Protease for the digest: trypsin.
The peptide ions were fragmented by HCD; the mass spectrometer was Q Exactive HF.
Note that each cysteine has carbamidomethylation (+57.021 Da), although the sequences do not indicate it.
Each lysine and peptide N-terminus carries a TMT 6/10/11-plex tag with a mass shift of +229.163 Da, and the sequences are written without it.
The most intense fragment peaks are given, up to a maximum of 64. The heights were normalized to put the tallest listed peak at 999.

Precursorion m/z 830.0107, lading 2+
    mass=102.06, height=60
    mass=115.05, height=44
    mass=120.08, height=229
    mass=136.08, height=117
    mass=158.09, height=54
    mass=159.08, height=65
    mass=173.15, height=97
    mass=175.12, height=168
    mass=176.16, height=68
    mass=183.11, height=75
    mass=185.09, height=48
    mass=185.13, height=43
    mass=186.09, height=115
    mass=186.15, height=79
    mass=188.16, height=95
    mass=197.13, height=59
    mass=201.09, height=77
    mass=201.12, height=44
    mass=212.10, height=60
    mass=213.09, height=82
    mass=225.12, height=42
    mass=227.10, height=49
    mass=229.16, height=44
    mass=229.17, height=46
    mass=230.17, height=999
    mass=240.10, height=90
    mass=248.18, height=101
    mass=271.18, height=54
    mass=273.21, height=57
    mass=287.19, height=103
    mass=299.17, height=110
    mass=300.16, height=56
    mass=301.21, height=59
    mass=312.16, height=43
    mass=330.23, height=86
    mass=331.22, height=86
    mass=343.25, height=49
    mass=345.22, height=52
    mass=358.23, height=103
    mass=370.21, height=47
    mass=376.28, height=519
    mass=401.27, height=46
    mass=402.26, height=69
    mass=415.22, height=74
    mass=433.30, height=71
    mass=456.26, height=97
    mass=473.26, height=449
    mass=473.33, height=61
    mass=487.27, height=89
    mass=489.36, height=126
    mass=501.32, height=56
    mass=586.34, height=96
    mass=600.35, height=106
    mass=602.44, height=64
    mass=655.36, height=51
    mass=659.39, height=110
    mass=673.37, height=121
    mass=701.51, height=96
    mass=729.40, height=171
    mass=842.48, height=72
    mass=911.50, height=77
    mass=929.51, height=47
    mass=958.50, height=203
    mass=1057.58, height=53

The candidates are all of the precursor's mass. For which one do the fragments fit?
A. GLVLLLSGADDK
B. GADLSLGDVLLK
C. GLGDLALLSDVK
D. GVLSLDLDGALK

Option B. Matches among the b and y ions: 2 for A, 11 for B, 2 for C and 3 for D.

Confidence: 0.99
Fragment ions: whole tag 230.17, y_1 376.28, b_3 473.26, b_8 958.50, y_2 489.36, b_5 673.37, b_1 287.19, b_2 358.23, b_4 586.34, y_4 701.51, a_2 330.23, y_3 602.44, int(ADL) 300.16, b_9 1057.58, b_5-H2O 655.36